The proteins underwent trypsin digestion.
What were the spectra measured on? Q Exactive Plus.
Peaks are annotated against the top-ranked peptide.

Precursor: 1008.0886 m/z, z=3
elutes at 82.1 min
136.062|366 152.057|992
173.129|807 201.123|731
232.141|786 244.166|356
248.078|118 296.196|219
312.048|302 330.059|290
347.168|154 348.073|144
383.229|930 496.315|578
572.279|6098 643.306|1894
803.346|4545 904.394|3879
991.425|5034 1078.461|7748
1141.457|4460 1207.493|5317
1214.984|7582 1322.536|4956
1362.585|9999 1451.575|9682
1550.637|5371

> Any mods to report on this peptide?
Yes - phosphorylation on S4 and carbamidomethylation on C20.

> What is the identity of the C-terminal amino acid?
Arginine [R].

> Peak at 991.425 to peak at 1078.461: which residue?
Gap of 87.036 observed, consistent with residue mass 87.032 for serine (S).

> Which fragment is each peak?
232.141 [y2 +GR] | 347.168 [y3 +D] | 572.279 [y5 +PQ] | 803.346 [y7 +C(+57.02)A] | 904.394 [y8 +T] | 991.425 [y9 +S] | 1078.461 [y10 +S] | 1207.493 [y11 +E] | 1322.536 [y12 +D] | 1451.575 [y13 +E] | 1550.637 [y14 +V] | 1141.457 [y20++] | 1214.984 [y21++ +F] | 201.123 [b2 +TV] | 1362.585 [y24-H3PO4++] | 296.196 [b3-H2O] | 383.229 [b4-H3PO4] | 496.315 [b5-H3PO4] | 173.129 [a2]

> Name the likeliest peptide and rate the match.
TVLS(+79.97)LFDEDEDKVEDESSTC(+57.02)APQDGR (98%)